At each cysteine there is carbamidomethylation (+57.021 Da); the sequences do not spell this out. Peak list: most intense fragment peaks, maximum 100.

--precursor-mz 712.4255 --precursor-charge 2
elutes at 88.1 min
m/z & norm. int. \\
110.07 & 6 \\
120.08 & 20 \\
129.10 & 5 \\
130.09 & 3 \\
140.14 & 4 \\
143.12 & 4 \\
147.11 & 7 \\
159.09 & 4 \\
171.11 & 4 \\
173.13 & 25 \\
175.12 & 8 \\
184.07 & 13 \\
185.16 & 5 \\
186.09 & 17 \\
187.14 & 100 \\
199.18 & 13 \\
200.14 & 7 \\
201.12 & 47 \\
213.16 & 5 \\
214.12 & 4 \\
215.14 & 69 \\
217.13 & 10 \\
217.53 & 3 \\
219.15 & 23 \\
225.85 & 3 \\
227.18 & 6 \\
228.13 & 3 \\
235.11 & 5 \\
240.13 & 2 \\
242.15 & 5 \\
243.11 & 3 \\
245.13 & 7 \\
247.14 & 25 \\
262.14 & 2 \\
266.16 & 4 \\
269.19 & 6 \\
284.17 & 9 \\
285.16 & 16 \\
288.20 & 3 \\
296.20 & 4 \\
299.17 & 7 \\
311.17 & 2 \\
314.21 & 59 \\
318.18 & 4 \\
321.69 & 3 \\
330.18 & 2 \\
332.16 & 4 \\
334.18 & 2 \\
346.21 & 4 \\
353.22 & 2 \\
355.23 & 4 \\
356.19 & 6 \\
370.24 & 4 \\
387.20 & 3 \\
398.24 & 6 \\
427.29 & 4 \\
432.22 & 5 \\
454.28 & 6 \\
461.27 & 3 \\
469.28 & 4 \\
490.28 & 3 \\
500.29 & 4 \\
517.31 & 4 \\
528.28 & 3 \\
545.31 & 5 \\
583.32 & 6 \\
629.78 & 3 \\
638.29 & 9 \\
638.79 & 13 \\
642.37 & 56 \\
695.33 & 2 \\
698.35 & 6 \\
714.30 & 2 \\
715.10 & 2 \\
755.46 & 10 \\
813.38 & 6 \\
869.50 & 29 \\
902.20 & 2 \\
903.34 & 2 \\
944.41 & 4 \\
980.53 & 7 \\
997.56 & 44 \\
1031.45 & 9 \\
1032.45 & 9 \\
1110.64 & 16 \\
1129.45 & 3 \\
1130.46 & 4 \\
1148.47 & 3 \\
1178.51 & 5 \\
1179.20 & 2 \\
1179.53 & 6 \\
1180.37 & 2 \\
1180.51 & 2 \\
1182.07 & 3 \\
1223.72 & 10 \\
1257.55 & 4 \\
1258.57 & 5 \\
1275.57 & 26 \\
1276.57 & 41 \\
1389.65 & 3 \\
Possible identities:
1. TVLIQNIPAWLR	99%
Mods: none
Molecular formula: C67H110N18O16
Calculated mass: 1422.8347 Da
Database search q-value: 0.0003
Protein match: Uncharacterized conserved protein (A0A0F7SH70)
Measured neutral mass: 1422.836 Da
Fragment ions: 175.12 is y1; 288.20 is y2; 642.37 is y5; 755.46 is y6; 869.50 is y7; 997.56 is y8; 1110.64 is y9; 1223.72 is y10; 201.12 is b2; 314.21 is b3; 427.29 is b4; 980.53 is y8-NH3; 296.20 is b3-H2O; 173.13 is a2; 355.23 is int(LIQ); 356.19 is int(IQN); 469.28 is int(LIQN); 159.09 is W immonium

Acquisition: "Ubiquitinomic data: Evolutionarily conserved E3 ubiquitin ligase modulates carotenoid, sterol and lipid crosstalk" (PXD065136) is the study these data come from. Sample from Phaffia rhodozyma. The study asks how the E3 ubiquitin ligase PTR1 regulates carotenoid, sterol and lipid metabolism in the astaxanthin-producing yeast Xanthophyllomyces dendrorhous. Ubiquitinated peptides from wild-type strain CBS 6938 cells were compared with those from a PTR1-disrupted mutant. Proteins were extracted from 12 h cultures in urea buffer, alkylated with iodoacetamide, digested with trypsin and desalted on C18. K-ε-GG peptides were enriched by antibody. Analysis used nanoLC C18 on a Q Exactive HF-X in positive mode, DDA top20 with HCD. Recorded for this sample: strain: CBS 6938; material: cells; time: 12 h culture; extract: K-ε-GG ubiquitin remnant peptide enrichment. Enzyme used for proteolysis: trypsin. Which instrument and fragmentation? Q Exactive HF-X and HCD.